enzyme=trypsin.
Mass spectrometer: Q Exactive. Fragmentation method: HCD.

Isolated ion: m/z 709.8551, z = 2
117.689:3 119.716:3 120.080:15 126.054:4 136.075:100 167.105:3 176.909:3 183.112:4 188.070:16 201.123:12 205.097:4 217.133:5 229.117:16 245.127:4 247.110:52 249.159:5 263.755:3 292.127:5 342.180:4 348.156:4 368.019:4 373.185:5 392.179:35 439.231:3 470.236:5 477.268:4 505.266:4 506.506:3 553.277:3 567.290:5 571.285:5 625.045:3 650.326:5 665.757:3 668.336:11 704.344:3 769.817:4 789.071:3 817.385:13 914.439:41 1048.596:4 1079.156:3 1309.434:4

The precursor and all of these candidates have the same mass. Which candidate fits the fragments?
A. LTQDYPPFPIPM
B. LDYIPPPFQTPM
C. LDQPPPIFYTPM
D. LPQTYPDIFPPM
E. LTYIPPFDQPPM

Pick B, LDYIPPPFQTPM.

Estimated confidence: high
Peak labels:
imm(F): 120.080
imm(Y): 136.075
a2: 201.123
int PF-CO: 217.133
b2: 229.117
int PF: 245.127
y2: 247.110
int PPF: 342.180
y3: 348.156
int PFQ: 373.185
b3: 392.179
int PPPF: 439.231
int PPFQ: 470.236
a4: 477.268
b4: 505.266
int PPPFQ: 567.290
int PPFQT: 571.285
int PPPFQT: 668.336
y7: 817.385
y8: 914.439